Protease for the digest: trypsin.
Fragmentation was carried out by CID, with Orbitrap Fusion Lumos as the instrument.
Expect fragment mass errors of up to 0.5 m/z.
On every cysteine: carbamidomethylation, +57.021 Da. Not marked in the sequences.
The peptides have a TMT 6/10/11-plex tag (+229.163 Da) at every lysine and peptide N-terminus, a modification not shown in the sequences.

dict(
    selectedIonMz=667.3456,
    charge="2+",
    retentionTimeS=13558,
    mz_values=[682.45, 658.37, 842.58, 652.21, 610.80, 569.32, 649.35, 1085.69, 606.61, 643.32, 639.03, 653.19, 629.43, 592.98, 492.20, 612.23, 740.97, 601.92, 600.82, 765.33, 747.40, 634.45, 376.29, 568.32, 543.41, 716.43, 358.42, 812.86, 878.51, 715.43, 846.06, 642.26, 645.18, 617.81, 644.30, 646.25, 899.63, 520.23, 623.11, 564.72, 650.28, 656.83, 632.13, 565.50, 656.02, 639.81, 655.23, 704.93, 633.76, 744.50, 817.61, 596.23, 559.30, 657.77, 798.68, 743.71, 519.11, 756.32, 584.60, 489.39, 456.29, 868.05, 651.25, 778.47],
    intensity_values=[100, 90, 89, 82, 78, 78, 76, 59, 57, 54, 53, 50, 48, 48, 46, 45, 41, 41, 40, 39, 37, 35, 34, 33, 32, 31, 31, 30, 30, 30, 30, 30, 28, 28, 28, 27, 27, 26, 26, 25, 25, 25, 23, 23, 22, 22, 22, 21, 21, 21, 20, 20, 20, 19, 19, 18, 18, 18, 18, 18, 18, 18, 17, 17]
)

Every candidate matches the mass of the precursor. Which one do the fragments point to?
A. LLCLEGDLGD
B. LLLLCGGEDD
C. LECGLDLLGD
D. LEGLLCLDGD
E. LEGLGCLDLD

LLLLCGGEDD, choice B. b and y ion matches: 2 for A, 10 for B, 2 for C, 1 for D and 1 for E.

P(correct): 99%
Explained peaks: y5 at 492.20; y6 at 652.21; y7 at 765.33; y8 at 878.51; b2 at 456.29; b3 at 569.32; b4 at 682.45; b5 at 842.58; b6 at 899.63; b8 at 1085.69; precursor-H2O++ at 658.37